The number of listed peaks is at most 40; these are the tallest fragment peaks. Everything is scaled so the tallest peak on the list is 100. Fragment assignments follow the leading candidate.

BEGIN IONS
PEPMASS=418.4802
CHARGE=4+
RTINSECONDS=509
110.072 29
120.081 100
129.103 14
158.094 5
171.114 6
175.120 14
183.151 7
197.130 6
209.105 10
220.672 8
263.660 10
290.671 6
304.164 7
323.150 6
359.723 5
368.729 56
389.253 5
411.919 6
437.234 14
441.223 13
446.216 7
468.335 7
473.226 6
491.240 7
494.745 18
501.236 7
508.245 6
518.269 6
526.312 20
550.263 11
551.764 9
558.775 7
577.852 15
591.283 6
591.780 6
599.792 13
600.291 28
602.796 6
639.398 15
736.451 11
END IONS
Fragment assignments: y1-17 at 158.094 | y1 at 175.120 | y7^2 at 437.234 | b4 at 468.335 | y8^2 at 494.745 | y9-17^2 at 550.263 | y9^2 at 558.775
Putative peptide: VRLVSQDEREQGVR
Estimated probability: 90%
PTMs: none | Precursor error: +3.4 ppm | Explained intensity: 14% | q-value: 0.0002 | Protein's organism: Acididesulfobacillus acetoxydans
Probable second peptide in the scan: VPLHTLR/2 at m/z 418.26, with b2 at 197.130 | y3 at 389.253 | y4 at 526.312 | y5 at 639.398 | y6 at 736.451

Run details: Taxonomy: Acididesulfobacillus acetoxydans. The protein sample was treated with trypsin for digestion. Measured on Orbitrap Exploris 480 (HCD).